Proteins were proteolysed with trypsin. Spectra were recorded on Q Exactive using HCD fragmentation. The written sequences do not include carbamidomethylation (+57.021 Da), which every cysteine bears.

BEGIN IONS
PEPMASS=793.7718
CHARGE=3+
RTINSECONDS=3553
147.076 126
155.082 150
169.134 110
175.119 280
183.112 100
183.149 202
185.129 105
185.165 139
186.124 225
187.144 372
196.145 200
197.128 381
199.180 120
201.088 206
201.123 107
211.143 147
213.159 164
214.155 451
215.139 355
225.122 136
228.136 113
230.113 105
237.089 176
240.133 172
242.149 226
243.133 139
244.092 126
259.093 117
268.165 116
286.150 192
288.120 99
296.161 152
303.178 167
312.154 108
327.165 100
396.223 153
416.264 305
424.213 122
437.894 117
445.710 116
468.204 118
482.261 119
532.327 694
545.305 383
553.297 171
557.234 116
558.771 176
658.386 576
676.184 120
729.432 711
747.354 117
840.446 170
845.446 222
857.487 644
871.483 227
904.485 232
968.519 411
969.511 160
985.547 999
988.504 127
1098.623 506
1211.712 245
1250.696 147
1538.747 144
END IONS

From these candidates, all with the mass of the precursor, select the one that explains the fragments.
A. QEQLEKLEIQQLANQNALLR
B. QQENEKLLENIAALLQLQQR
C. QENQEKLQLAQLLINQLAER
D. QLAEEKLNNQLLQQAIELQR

It's D: QLAEEKLNNQLLQQAIELQR. Matches among the b and y ions: 1 for A, 2 for B, 1 for C and 11 for D.

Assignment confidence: secure
Peaks accounted for: 175.119 -> y1, 185.129 -> internal LA, 201.088 -> internal AE, 214.155 -> a2, 215.139 -> internal IE-CO, 225.122 -> b2-NH3, 228.136 -> internal LN, 242.149 -> b2, 243.133 -> internal IE, 259.093 -> internal EE, 286.150 -> y2-NH3, 296.161 -> b3-NH3, 303.178 -> y2, 416.264 -> y3, 424.213 -> b4-H2O, 545.305 -> y4, 658.386 -> y5, 729.432 -> y6, 840.446 -> y7-NH3, 857.487 -> y7, 968.519 -> y8-NH3, 985.547 -> y8, 1098.623 -> y9, 1211.712 -> y10